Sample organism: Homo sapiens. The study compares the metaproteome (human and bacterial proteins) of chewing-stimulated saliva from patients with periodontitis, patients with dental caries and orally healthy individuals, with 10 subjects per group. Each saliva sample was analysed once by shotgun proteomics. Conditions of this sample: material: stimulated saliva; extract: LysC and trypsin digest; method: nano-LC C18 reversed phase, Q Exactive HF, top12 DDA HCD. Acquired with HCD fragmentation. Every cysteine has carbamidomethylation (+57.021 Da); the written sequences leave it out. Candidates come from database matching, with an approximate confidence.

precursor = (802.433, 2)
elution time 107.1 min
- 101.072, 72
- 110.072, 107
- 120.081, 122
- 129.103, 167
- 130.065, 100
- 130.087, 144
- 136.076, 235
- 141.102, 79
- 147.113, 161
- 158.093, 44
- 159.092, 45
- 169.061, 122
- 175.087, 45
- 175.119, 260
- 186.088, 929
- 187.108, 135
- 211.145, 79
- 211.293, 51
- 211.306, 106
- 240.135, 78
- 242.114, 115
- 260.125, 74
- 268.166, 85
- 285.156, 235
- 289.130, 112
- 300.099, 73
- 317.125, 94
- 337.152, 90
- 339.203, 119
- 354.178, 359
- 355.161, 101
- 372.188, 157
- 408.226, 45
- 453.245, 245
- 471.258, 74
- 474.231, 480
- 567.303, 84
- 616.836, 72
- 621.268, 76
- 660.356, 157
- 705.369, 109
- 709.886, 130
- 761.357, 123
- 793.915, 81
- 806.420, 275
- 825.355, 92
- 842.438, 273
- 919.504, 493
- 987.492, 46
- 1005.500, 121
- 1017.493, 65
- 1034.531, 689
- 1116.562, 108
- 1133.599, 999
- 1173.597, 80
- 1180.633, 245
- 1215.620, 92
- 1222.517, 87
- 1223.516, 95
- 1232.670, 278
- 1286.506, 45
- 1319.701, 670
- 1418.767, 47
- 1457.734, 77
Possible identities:
- ANVSVVDLTCRLEK (prob. 99%)
Intensity explained: 63% | Backbone bonds with an ion: 10 of 13 | From protein: Glyceraldehyde-3-phosphate dehydrogenase (GAPDH, P04406) | Location: 238-251 | Observed mass: 1602.851 Da | Order not fixed by the main ion series: A1-N2, C10-R11, L12-E13
Peak assignments:
147.113: y1
705.369: y5
806.420: y6
919.504: y7
1034.531: y8
1133.599: y9
567.303: y9++
1232.670: y10
616.836: y10++
1319.701: y11
660.356: y11++
1418.767: y12
709.886: y12++
186.088: b2
285.156: b3
372.188: b4
471.258: b5
1215.620: b11
1457.734: b13
129.103: y1-H2O
130.087: y1-NH3
169.061: b2-NH3
354.178: b4-H2O
355.161: b4-NH3
453.245: b5-H2O
158.093: a2
793.915: precursor-NH3++
187.108: VS internal